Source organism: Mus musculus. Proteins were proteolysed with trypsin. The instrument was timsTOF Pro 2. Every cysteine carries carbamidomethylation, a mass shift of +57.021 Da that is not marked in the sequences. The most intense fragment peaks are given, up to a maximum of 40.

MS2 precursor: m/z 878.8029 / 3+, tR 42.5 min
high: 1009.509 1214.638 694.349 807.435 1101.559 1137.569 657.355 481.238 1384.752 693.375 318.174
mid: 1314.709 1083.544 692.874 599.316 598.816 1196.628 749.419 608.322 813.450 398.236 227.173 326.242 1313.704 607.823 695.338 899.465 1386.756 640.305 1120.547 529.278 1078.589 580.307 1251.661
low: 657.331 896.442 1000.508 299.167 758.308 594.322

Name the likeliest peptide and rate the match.
LLVYSAHDTTLVALQMALNVYNGK, 0.99

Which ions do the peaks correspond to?
227.173: b2+, 318.174: y3+, 326.242: b3+, 398.236: int. ALNV, 481.238: y4+, 580.307: y5+, 598.816: b11-H2O++, 599.316: b11-H2O++ isotope, 607.823: b11++, 608.322: b11++ isotope, 657.355: b12++, 692.874: b13++, 693.375: b13++ isotope, 694.349: y6+, 749.419: b14++, 807.435: y7+, 813.450: b15++, 899.465: b8+, 1000.508: b9+, 1009.509: y9+, 1083.544: b10-H2O+, 1101.559: b10+, 1120.547: y10-NH3+, 1137.569: y10+, 1196.628: b11-H2O+, 1214.638: b11+, 1313.704: b12+, 1384.752: b13+

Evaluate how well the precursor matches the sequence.
From the calculated m/z, 878.8035, an error of -0.7 ppm follows.